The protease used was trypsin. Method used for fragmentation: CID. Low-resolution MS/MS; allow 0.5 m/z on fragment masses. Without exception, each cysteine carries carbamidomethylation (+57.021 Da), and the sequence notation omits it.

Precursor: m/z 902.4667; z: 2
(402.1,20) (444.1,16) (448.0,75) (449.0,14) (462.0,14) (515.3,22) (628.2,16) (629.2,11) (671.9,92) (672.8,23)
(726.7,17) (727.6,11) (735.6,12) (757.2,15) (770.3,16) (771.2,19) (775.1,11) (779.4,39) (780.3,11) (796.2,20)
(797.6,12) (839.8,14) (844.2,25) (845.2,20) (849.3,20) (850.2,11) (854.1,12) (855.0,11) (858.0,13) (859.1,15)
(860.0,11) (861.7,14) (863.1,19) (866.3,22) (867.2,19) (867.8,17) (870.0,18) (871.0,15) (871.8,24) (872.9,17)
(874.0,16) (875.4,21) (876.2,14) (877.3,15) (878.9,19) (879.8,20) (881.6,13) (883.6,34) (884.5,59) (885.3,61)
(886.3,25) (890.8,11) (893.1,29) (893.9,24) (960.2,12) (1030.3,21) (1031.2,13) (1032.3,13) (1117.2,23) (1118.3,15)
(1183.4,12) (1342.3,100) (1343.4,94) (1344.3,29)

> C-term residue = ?
R = arginine.

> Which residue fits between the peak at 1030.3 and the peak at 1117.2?
gap=86.9; residue=serine (S); residue mass=87.0

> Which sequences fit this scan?
VFSQPQSGESELLNLR (prob. 99%)

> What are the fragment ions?
402.1,y3
444.1,b4-H2O
462.0,b4
515.3,y4
628.2,y5
671.9,y12++
735.6,y13++
757.2,y6 or b7-NH3
779.4,y14++
844.2,y7
893.1,precursor-H2O++
960.2,b9
1030.3,y9
1031.2,y9 iso1
1117.2,y10
1118.3,y10 iso1
1342.3,y12
1343.4,y12 iso1